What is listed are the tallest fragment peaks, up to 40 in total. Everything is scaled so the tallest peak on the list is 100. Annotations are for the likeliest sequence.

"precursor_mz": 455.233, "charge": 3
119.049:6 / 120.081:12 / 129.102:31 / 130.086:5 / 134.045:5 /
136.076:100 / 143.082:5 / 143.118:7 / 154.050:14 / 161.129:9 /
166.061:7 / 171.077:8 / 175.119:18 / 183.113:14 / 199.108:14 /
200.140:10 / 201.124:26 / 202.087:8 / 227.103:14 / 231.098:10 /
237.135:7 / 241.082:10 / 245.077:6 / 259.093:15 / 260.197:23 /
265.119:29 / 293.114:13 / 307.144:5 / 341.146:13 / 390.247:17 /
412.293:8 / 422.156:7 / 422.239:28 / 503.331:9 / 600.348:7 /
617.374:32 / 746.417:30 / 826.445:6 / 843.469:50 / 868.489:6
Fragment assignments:
136.08: imm Y
175.12: y1
183.11: int(IS-H2O)
199.11: int(PE-CO)
201.12: int(IS)
227.10: int(PE)
231.10: int(EE-CO)
241.08: int(EE-H2O)
259.09: int(EE)
265.12: a2
293.11: b2
341.15: int(PEN)
390.25: y3
422.16: b3
422.24: y7++
503.33: y4
600.35: y5-NH3
617.37: y5
746.42: y6
826.45: y7-NH3
843.47: y7
Candidates:
* YEEVPENISKR (confidence 99%)
PTMs: none | Intensity explained: 72% | Backbone bonds with an ion: 8 of 10 | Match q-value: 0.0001 | Measured neutral mass: 1362.677 Da | Order not fixed by the main ion series: Y1-E2, S9-K10

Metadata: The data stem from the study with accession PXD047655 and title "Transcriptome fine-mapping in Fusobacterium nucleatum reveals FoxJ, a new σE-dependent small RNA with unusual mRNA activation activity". Source species: Fusobacterium nucleatum subsp. nucleatum ATCC 23726. Conditions of this sample: strain: ATCC 23726; material: cells; genome: NZ_CP028109.1. Peptides were generated by digestion with trypsin. Fragmentation was carried out by HCD, with Orbitrap Fusion as the instrument.